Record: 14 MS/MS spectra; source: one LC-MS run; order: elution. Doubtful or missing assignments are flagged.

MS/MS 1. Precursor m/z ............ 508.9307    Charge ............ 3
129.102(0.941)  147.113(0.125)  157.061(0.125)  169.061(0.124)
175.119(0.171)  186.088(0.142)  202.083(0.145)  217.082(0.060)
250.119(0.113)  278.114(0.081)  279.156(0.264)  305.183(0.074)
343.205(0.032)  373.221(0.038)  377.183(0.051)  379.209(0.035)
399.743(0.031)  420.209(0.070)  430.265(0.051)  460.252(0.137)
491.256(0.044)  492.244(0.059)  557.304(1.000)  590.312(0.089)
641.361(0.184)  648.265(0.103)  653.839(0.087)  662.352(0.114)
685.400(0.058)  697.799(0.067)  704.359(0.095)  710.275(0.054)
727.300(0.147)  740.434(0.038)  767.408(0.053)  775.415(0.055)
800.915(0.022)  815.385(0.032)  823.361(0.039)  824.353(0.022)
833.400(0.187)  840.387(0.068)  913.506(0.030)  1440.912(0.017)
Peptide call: SNQN[-17.0265]GKDLKPSTPR - 45% / SNQ[-17.0265]NGKDLKPSTPR - 30% / another sequence or form - 25%
Localization is not certain.
Assignments for the first candidate:
175.119,y1
373.221,y3
460.252,y4
557.304,y5
279.156,y5++
685.400,y6
343.205,y6++
399.743,y7++
913.506,y8
662.352,y12++
202.083,b2
727.300,b7
840.387,b8
653.839,y12-NH3++
710.275,b7-NH3
823.361,b8-NH3

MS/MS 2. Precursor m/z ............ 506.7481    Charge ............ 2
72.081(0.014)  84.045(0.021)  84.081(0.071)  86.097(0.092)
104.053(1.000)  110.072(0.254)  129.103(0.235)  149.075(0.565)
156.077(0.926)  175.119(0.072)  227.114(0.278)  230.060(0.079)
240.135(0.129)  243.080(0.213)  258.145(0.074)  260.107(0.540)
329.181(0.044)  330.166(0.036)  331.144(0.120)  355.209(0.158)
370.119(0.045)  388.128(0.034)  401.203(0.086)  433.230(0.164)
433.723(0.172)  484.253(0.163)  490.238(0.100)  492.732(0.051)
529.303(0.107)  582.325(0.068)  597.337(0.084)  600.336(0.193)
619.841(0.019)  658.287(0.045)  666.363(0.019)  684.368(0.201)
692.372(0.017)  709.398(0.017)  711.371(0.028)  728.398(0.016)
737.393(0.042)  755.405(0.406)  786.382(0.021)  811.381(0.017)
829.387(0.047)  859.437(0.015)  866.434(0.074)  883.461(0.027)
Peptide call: no confident match

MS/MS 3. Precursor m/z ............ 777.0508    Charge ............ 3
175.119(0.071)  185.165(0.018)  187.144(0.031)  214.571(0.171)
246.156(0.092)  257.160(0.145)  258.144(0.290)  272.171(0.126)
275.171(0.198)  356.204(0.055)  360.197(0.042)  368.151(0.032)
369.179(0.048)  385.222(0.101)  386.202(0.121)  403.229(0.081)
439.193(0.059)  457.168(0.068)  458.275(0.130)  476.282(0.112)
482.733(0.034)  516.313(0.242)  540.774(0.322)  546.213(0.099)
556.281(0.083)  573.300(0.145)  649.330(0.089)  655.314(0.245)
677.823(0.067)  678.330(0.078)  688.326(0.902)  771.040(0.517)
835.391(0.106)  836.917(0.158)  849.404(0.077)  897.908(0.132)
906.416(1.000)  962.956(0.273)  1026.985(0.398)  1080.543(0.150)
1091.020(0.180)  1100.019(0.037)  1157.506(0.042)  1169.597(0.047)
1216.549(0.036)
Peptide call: QARPSDASAARGGEEVNDLQQK selected as M+2 - 90%
Formula: C93H155N33O37
Protein match: Protein Wiz (Wiz, O88286)
Order not shown by the fragments: Q1-R3, P4-D6, A7-R11, G12-E14, E15-D18
Assignments:
275.171,y2
403.229,y3
516.313,y4
836.917,y16++
356.204,b3
655.314,b6
556.281,b11++
677.823,b14++
906.416,b18++
962.956,b19++
1026.985,b20++
1091.020,b21++
257.160,y2-H2O
258.144,y2-NH3
386.202,y3-NH3
678.330,y12-NH3++
897.908,b18-NH3++

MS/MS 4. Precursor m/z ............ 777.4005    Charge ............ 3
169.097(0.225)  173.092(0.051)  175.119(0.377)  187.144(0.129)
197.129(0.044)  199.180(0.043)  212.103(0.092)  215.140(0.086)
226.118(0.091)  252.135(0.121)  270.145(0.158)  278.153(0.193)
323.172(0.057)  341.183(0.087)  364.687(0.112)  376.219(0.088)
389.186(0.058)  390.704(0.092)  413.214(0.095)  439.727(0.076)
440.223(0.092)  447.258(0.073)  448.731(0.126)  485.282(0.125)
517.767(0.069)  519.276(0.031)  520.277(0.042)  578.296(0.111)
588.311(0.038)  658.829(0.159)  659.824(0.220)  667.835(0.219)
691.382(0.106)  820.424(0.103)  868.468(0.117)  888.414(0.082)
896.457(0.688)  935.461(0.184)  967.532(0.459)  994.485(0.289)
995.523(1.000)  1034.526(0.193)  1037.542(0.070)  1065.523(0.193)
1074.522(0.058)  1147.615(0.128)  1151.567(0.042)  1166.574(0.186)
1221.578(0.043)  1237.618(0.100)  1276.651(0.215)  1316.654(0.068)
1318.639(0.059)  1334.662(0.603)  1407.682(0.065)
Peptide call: RELASNGPAVPATASSEIMASAAK selected as M+1 - 99%
Formula: C97H165N29O35S
Protein match: E3 ubiquitin-protein ligase Topors (Topors, Q80Z37)
Order not shown by the fragments: R1-G7, S21-K24
Assignments:
376.219,y4
447.258,y5
578.296,y6
691.382,y7
820.424,y8
994.485,y10
1065.523,y11
1166.574,y12
1237.618,y13
1334.662,y14
667.835,y14++
364.687,b7++
413.214,b8++
896.457,b9
448.731,b9++
995.523,b10
1316.654,y14-H2O
658.829,y14-H2O++
439.727,b9-H2O++
440.223,b9-NH3++
868.468,a9
967.532,a10
169.097,internal-PA
173.092,internal-AT
197.129,internal-VP
226.118,internal-GPA
252.135,internal-PAT-H2O
270.145,internal-PAT
341.183,internal-PATA

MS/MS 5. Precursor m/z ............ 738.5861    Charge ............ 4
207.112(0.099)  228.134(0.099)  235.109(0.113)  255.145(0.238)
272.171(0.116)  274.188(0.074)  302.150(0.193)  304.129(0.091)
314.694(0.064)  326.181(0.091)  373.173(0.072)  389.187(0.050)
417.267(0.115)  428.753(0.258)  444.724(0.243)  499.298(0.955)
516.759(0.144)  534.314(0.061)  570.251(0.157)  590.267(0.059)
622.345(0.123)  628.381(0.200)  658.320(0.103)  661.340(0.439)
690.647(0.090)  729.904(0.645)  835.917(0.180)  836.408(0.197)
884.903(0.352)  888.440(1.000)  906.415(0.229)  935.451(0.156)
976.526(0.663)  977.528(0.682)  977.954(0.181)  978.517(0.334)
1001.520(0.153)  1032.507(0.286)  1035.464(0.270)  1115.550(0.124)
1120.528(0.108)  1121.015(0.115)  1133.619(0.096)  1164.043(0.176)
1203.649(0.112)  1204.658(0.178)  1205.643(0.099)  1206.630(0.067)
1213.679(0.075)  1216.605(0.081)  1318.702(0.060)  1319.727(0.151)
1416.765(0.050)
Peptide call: ATFSSMSGLDSVSDS[+79.9663]GEGRGSPLREVSR - 50% / ATFSSMSGLDSVSDSGEGRGS[+79.9663]PLREVSR - 20% / ATFSSMSGLDSVS[+79.9663]DSGEGRGSPLREVSR - 20% / another sequence or form - 10%
Localization is not certain.
Protein match: LIM domain only 7 (Lmo7, A0AAQ4VMW3)
Assignments for the first candidate:
428.753,y7++
1213.679,y11
884.903,y16++
590.267,y16+++
977.954,y18++
1035.464,y19++
690.647,y19+++
1120.528,y21++
1164.043,y22++
835.917,y16-H3PO4++
302.150,b3-H2O
389.187,b4-H2O

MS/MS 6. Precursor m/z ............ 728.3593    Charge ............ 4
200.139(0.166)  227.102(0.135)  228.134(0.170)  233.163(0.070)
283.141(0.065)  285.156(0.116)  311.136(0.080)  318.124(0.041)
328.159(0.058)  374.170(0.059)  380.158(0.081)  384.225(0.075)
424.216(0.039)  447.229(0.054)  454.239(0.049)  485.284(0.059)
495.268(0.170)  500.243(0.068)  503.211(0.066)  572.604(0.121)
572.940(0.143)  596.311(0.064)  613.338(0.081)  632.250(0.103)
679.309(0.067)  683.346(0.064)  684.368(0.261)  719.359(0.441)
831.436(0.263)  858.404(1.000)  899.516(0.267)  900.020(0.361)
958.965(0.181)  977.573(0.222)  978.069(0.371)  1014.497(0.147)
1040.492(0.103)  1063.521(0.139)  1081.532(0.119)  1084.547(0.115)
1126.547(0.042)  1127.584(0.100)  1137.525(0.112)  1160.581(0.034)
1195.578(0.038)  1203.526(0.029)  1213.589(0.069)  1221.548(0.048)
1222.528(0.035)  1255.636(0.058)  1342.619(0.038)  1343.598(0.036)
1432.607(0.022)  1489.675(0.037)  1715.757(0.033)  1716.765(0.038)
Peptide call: NKQEIAFYSLPEFEEWKSSTPNHK selected as M+1 - 99%
Formula: C133H193N33O41
Protein match: DNA topoisomerase 2-alpha (Top2a, Q01320)
Order not shown by the fragments: N1-E4, Y8-S9, P11-E14, W16-S18, P21-K24
Assignments:
495.268,y4
596.311,y5
683.346,y6
1084.547,y9
1213.589,y10
858.404,y14++
572.604,y14+++
500.243,b4
613.338,b5
684.368,b6
831.436,b7
1081.532,b9
1195.578,y10-H2O
1063.521,b9-H2O
374.170,internal-PEF
503.211,internal-PEFE
572.940,y14+++ isotope

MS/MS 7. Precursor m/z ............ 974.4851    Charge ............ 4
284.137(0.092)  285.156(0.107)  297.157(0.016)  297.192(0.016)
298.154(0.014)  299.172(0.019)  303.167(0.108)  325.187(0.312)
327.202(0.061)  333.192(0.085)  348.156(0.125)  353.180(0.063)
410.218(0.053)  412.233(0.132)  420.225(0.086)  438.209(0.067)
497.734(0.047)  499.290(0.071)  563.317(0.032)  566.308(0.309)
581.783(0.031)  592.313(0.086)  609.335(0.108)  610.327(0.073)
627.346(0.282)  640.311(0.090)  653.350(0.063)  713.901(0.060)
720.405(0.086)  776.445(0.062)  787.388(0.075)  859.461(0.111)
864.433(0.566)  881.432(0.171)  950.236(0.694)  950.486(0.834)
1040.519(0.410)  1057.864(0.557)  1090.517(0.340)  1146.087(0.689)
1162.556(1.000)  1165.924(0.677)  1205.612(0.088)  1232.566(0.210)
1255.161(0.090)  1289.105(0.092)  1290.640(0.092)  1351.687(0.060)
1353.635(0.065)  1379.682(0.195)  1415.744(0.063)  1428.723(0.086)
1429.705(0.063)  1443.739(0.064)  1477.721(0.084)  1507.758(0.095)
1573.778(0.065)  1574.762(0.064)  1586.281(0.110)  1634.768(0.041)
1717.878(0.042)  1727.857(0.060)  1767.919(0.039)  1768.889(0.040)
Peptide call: SSKPVQPMSPGPWKPIPSVS[+79.9663]PGPWKPAPSMSTASWK - 80% / SSKPVQPMSPGPWKPIPS[+79.9663]VSPGPWKPAPSMSTASWK - 20%
Localization is not certain.
Protein match: Chromosome alignment-maintaining phosphoprotein 1 (Champ1, Q8K327)
Assignments for the first candidate:
333.192,y2
420.225,y3
592.313,y5
497.734,y9++
1162.556,y11
581.783,y11++
1290.640,y12
1573.778,y14
787.388,y14++
1727.857,y16
864.433,y16++
1351.687,y24++
1428.723,y26++
1586.281,y29++
1057.864,y29+++
1634.768,y30++
1165.924,y32+++
303.167,b3
499.290,b5
627.346,b6
1379.682,b13
1507.758,b14
1717.878,b16
859.461,b16++
1040.519,y20-H3PO4++
285.156,b3-H2O
609.335,b6-H2O
610.327,b6-NH3
297.192,internal-KPA
325.187,internal-PVQ
353.180,internal-PAPS
412.233,internal-PWK
566.308,internal-PGPWK
640.311,internal-PVQPMS

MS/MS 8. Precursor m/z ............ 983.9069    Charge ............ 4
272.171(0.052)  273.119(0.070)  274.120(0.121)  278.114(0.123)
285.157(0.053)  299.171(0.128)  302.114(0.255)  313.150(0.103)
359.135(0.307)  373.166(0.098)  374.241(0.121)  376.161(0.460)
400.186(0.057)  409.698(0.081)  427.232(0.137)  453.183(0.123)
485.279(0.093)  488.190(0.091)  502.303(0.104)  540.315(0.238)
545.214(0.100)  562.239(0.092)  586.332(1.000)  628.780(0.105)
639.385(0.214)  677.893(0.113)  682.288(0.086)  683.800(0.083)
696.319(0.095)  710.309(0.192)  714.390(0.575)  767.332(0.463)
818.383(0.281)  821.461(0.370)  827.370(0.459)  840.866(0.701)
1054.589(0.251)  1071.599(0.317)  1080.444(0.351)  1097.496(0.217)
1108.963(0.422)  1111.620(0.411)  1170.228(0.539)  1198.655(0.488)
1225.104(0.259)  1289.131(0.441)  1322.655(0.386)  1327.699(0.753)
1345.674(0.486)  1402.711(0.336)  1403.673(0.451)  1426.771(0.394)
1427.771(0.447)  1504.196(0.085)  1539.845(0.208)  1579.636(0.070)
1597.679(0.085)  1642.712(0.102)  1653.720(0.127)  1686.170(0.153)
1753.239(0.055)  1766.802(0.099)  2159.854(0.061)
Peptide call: SGGGGHGGSR[+14.0157]GFGGGGYGGFYNSDGYGGNYNSQGVDWWGN - 30% / another sequence or form - 70%
Assignments:
376.161,y3
562.239,y4
453.183,b6
628.780,b16++
710.309,b17++
767.332,b19++
840.866,b20++
682.288,b23+++
1080.444,b24++
1108.963,b25++
1686.170,b36++
359.135,y3-NH3
545.214,y4-NH3
273.119,internal-SQG
278.114,internal-GGY
285.157,internal-QGV
488.190,internal-DWW

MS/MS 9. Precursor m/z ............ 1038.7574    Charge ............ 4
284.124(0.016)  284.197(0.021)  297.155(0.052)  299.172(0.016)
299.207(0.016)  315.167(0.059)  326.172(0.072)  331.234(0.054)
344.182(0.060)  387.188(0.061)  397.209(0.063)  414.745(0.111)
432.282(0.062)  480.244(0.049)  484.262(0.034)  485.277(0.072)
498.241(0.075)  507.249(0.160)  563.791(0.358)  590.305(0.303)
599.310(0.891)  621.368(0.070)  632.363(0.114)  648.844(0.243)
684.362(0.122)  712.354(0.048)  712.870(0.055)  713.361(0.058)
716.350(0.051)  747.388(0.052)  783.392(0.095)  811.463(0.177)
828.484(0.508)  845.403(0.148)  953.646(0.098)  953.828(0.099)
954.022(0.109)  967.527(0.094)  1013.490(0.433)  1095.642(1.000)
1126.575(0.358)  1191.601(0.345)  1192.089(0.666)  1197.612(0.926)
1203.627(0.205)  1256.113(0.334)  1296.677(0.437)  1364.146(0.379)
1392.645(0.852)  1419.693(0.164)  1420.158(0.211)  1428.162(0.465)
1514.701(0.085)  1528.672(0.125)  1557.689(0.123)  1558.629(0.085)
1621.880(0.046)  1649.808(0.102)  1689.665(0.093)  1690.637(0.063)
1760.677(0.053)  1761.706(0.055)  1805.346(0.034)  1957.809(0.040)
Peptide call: TELSEREPALAVAGSEENDDENEERWVGPLPVEATLAK selected as M+1 - 90%
Formula: C177H280N48O67
Protein match: Peptidylprolyl isomerase domain and WD repeat-containing protein 1 (Ppwd1, Q8CEC6)
Order not shown by the fragments: T1-L3, S4-E7, P8-A9, S15-E16, E17-V27, G28-L30, P31-V32, E33-A34, L36-K38
Assignments:
331.234,y3
432.282,y4
632.363,y6
828.484,y8
414.745,y8++
1095.642,y11
1256.113,y22++
1364.146,y24++
1392.645,y25++
1428.162,y26++
344.182,b3
845.403,b7
1013.490,b9
507.249,b9++
1126.575,b10
563.791,b10++
1197.612,b11
599.310,b11++
1296.677,b12
648.844,b12++
684.362,b13++
712.870,b14++
811.463,y8-NH3
326.172,b3-H2O
498.241,b9-H2O++
590.305,b11-H2O++
747.388,b15-H2O++
284.197,internal-LAV
299.172,internal-AVAG
315.167,internal-VAGS
397.209,internal-PVEA

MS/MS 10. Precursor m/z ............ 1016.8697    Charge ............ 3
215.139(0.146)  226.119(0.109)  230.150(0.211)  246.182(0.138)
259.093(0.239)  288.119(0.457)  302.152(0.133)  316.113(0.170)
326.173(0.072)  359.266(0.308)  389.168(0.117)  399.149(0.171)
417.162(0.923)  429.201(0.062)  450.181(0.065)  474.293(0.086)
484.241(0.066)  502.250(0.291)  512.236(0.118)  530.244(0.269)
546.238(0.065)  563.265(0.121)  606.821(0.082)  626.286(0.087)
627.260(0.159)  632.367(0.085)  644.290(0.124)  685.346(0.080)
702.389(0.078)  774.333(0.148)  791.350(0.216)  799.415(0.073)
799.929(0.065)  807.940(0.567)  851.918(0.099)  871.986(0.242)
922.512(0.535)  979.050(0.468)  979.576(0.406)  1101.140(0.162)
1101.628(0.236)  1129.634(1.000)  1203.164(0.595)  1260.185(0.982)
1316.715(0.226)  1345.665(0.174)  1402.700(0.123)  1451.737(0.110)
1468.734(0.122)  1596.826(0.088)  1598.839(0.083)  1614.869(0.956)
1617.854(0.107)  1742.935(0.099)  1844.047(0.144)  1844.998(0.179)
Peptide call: TGEEINFGMLITKP[+15.9949]ASE[+14.0157]GATLRVEDLVK - 40% / another sequence or form - 60%
Assignments:
246.182,y2
359.266,y3
474.293,y4
1614.869,y15
807.940,y15++
871.986,y16++
922.512,y17++
979.050,y18++
1129.634,y21++
1203.164,y22++
1260.185,y23++
1316.715,y24++
288.119,b3
417.162,b4
530.244,b5
644.290,b6
791.350,b7
1345.665,b25++
1451.737,b27++
799.415,y15-NH3++
399.149,b4-H2O
512.236,b5-H2O
626.286,b6-H2O
627.260,b6-NH3
774.333,b7-NH3
389.168,a4
502.250,a5
215.139,internal-IT
230.150,internal-TK
259.093,internal-EE
302.152,internal-GML
316.113,internal-GEE
429.201,internal-GEEI
450.181,internal-NFGM

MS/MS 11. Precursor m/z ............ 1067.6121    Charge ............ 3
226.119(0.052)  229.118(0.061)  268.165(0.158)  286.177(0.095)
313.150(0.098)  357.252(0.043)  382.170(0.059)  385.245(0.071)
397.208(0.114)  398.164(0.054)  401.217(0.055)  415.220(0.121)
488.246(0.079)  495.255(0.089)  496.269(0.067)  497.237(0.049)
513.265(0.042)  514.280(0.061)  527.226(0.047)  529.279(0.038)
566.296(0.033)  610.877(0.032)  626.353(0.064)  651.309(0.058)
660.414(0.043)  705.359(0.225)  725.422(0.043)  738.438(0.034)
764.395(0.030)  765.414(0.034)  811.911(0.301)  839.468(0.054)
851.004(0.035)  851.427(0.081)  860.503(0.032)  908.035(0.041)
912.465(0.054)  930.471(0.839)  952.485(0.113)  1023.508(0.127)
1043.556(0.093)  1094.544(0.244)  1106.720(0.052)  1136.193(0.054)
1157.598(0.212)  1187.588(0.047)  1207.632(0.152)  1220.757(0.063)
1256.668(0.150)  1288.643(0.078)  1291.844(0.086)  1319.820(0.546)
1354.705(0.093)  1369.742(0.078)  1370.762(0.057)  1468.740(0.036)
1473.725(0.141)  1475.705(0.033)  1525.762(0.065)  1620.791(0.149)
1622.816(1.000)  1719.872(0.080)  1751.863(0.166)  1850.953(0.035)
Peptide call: IIQQGLIR[+14.0157]VANVPNTSLLVNIPQPTAASMK - 35% / another sequence or form - 65%
Assignments:
705.359,y7
930.471,y9
1043.556,y10
1157.598,y11
1256.668,y12
1369.742,y13
1220.757,b11
610.877,b11++
1319.820,b12
660.414,b12++
1136.193,b21++
912.465,y9-H2O
851.004,b16-H2O++
908.035,b17-NH3++
313.150,internal-PNT
495.255,internal-PQPTA
513.265,internal-PNTSL
566.296,internal-PQPTAA
626.353,internal-PNTSLL

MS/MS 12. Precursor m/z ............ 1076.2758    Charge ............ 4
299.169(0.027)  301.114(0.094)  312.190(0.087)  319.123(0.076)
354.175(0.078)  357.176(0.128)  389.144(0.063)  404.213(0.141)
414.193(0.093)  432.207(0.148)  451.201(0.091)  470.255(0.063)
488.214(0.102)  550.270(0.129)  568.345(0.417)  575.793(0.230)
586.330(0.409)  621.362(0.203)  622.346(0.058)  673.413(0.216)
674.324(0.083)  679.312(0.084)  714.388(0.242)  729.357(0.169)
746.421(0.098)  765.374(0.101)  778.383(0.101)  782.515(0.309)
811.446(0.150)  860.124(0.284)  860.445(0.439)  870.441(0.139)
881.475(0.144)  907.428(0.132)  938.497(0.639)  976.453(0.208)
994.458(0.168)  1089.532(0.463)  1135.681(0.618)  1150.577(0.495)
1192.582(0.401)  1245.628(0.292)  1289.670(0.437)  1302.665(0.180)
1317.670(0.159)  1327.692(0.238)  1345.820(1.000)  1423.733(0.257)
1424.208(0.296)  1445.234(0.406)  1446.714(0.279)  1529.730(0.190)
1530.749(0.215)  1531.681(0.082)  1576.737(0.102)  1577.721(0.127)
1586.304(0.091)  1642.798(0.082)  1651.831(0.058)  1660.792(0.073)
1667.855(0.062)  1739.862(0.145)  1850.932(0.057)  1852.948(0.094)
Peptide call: SSSGLLEWDSKSDALETLGFLNHYQMKNPN[+0.9840]GPYPYTLK - 90%
Formula: C194H289N47O62S
Mass error: +2.6 ppm
Protein match: Heterogeneous nuclear ribonucleoprotein L (Hnrnpl, Q8R081)
Order not shown by the fragments: S1-G4, L6-E7, W8-L15, E16-N22, H23-Y24, Q25-N28, P29-N30, P32-Y33, P34-K38
Assignments:
621.362,y5
881.475,y7
938.497,y8
1150.577,y10
575.793,y10++
1651.831,y14
976.453,y16++
319.123,b4
432.207,b5
674.324,b7
1576.737,b15
1446.714,y25-H2O++
301.114,b4-H2O
414.193,b5-H2O
404.213,a5
389.144,internal-WDS

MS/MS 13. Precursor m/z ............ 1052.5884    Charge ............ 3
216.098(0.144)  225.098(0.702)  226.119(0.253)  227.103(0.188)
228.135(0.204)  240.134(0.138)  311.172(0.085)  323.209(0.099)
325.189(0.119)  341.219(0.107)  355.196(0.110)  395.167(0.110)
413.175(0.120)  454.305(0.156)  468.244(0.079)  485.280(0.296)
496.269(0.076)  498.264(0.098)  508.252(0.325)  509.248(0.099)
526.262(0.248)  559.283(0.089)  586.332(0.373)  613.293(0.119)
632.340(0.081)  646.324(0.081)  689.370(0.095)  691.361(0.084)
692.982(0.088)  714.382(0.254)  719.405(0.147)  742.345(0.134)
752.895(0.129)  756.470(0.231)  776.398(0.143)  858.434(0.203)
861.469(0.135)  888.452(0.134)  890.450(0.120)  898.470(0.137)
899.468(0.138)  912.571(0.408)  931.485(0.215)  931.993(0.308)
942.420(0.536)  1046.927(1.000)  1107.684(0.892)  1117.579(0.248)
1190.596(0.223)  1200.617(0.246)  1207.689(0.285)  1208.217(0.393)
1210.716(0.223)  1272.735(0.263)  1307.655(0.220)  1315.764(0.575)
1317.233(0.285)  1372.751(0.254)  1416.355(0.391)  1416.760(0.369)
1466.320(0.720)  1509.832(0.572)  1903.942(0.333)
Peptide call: HSTSISEAEPPRVLITGGLGQLGVGLANLLR - 90%
Formula: C138H235N41O43
Mass error: -0.9 ppm
Protein match: L-threonine 3-dehydrogenase, mitochondrial (Tdh, Q8K3F7)
Order not shown by the fragments: T3-S4, A8-E9, P10-L14, I15-G17, G18-L19, G20-L22, G23-V24, G25-R31
Assignments:
756.470,y7
912.571,y9
1210.716,y12
1107.684,y22++
1315.764,y26++
1466.320,y29++
1509.832,y30++
225.098,b2
413.175,b4
526.262,b5
613.293,b6
742.345,b7
942.420,b9
752.895,b14++
888.452,b17++
395.167,b4-H2O
508.252,b5-H2O
498.264,a5
1046.927,precursor-NH3+++
216.098,internal-TGG
227.103,internal-EP
228.135,internal-NL
341.219,internal-NLL

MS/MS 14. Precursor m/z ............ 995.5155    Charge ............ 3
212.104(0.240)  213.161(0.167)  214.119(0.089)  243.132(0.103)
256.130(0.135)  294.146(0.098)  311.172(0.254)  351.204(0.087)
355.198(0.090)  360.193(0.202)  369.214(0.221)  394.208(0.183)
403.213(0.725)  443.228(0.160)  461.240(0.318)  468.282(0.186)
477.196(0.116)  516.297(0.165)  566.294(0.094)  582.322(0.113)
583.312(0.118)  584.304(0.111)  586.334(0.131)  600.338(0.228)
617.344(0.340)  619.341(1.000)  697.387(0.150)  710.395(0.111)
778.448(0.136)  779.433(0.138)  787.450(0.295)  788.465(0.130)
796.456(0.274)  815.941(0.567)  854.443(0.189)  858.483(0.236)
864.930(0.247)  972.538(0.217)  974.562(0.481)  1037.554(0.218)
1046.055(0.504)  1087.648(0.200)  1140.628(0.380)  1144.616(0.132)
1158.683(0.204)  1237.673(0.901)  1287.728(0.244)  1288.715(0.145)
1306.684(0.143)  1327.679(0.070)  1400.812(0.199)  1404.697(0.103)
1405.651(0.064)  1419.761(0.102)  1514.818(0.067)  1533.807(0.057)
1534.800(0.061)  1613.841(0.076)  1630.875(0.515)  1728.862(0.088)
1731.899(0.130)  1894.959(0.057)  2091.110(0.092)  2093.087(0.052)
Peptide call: VLSSVNPVPVYTPNLS[+79.9663]PPANAGITLPMR - 98%
Formula: C131H215N34O41PS
Mass error: +0.1 ppm
Order not shown by the fragments: V1-L2, S3-N6, P9-T12, P13-S16, P18-A19, G22-I23, P26-R28
Assignments:
403.213,y3
516.297,y4
617.344,y5
787.450,y7
858.483,y8
972.538,y9
1140.628,y11
1237.673,y12
619.341,y12++
1728.862,y16
864.930,y16++
213.161,b2
600.338,b6
697.387,b7
796.456,b8
1306.684,y13-H3PO4
710.395,y14-H3PO4++
1533.807,y15-H3PO4
1630.875,y16-H3PO4
815.941,y16-H3PO4++
2091.110,y20-H3PO4
1046.055,y20-H3PO4++
369.214,b4-H2O
468.282,b5-H2O
582.322,b6-H2O
583.312,b6-NH3
778.448,b8-H2O
779.433,b8-NH3
974.562,b10-H2O
212.104,internal-NP
214.119,internal-VN
311.172,internal-VNP
360.193,internal-PVY
461.240,internal-PVYT
1534.800,y15-H3PO4 isotope

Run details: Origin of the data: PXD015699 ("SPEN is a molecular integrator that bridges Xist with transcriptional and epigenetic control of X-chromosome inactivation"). Sample source (organism): Mus musculus. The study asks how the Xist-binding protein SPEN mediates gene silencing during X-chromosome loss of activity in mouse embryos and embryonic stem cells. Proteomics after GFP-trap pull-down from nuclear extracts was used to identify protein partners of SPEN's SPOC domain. Experimental condition: material: nuclear extract; extract: GFP-trap immunoprecipitate. Enzymatic digestion was performed using trypsin. Instrument: Q Exactive HF-X (fragmentation by HCD).